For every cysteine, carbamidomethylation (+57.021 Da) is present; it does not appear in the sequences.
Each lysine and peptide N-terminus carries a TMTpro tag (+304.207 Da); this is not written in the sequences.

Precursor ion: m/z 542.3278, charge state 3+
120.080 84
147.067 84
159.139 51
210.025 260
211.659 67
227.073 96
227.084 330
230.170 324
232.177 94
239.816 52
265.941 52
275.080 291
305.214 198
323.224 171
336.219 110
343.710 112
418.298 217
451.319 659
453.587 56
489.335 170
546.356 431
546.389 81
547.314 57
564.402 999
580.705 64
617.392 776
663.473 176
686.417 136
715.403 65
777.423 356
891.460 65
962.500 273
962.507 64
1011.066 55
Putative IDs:
* IAGACNAVLK (secure, 99%)
PTMs: only the fixed ones
Error: -0.7 ppm
Explained intensity: 63%
Bond coverage: 9 of 9
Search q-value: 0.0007
Measured neutral mass: 1623.962 Da
Residues the ladder does not order: none
What each peak is: 564.402 (y2), 617.392 (b4), 451.319 (y1), 546.356 (b3), 777.423 (b5), 275.080 (int. CN), 418.298 (b1), 305.214 (whole tag), 663.473 (y3), 489.335 (b2), 546.389 (y2-H2O), 891.460 (b6), 962.507 (b7)

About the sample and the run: For digestion, trypsin was used. Note that the instrument was Orbitrap Exploris 480. Processing: isotope clusters collapsed and converted to charge 1; other peaks left as measured.